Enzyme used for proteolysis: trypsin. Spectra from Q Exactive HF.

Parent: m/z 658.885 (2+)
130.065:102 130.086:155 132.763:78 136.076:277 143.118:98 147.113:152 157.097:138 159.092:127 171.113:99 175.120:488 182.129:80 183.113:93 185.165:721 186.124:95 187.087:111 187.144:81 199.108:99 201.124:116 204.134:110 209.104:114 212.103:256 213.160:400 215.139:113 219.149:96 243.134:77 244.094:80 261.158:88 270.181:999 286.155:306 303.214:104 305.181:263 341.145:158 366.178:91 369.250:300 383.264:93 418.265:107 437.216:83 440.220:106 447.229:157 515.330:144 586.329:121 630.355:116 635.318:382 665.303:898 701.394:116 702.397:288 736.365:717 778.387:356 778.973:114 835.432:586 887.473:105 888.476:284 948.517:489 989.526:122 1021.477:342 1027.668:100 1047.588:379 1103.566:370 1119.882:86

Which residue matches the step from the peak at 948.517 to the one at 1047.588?
A residue mass of 99.068, that of valine (V), matches the observed gap of 99.071.

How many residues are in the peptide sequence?
Number of residues: 13.

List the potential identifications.
GVIVLVTGC[Carbamidomethyl]LTGK
Conf.: 99%

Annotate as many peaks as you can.
y1 (147.113), y2 (204.134), y3 (305.181), y4 (418.265), y6 (635.318), y7 (736.365), y8 (835.432), y9 (948.517), y10 (1047.588), b2 (157.097), b3 (270.181), b4 (369.250), y1-NH3 (130.086), y2-H2O (186.124)

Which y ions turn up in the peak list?
y1, y2, y3, y4, y6, y7, y8, y9 and y10.

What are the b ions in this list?
b2, b3 and b4.

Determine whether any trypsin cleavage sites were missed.
Missed sites: 0.